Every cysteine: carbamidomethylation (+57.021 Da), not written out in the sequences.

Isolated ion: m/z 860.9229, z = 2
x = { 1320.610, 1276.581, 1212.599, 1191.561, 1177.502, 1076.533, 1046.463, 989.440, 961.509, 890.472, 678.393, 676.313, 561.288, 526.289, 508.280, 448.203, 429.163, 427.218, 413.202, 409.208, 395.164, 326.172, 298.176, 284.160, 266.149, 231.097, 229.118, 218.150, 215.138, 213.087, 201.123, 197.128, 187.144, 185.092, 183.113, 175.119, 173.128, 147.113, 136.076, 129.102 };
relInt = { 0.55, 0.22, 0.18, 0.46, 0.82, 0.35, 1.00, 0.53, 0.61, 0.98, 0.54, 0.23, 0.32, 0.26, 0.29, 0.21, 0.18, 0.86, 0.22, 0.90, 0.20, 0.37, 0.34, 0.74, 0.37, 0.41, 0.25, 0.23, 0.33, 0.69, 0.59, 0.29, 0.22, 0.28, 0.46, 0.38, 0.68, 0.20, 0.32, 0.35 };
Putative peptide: VTTVEDDAPDYVLQR (confidence 99%)
PTMs: none | Monoisotopic mass: 1719.8315 Da | Mass error: -0.2 ppm | Measured neutral mass: 1719.831 Da | Stretches of unproven order: V1-T2, T3-V4, P9-D10, Y11-Q14
Interpreted peaks: 890.47 [y7], 284.16 [b3-H2O], 173.13 [a2], 961.51 [y8], 201.12 [b2], 1320.61 [y11], 678.39 [y5], 183.11 [b2-H2O], 1191.56 [y10], 175.12 [y1], 1076.53 [y9], 136.08 [Imm-Y]
Likely also present: ETITVMGPSEDLDDAK [z=2] - 147.11 [y1], 218.15 [y2], 231.10 [b2], 448.20 [y4], 561.29 [y5], 676.31 [y6], 989.44 [y9], 1046.46 [y10], 1177.50 [y11]

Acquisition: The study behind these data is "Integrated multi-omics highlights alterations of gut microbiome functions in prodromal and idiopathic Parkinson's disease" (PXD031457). Conditions of this sample: organism: human gut metagenome; material: feces. Digested with trypsin. Recorded on Q Exactive HF.